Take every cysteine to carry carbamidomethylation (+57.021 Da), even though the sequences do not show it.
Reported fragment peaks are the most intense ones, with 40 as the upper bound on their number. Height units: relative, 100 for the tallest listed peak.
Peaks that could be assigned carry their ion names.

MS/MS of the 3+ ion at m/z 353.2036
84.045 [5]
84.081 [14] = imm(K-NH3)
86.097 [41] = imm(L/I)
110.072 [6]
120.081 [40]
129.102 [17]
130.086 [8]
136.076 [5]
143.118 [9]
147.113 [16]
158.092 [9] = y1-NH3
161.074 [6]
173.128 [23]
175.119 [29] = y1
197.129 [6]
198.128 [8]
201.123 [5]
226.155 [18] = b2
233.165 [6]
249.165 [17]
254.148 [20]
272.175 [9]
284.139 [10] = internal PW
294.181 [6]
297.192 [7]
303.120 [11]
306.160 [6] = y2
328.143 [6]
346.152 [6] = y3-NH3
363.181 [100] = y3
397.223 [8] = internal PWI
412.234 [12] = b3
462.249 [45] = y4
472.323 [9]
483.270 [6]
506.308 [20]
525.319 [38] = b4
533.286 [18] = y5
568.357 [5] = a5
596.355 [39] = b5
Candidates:
  KPWIAVGMR (prob. 99%)
Mods: none
Explained intensity: 59%
Bond coverage: 7 of 8
Source protein: Delta(24)-sterol reductase (DIM, Q39085)
Measured neutral mass: 1056.589 Da

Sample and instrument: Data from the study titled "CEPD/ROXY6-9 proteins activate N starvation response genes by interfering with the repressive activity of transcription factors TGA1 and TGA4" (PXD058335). Material from Arabidopsis thaliana was analysed. Sample details: strain: Col-0; material: root; treatment: biotin 150 µM, 1 h; extract: streptavidin pull-down of biotinylated proteins. The proteins were cleaved with trypsin. Spectra from Q Exactive HF. Fragment peaks have been charge-reduced to 1+ wherever their charge could be determined.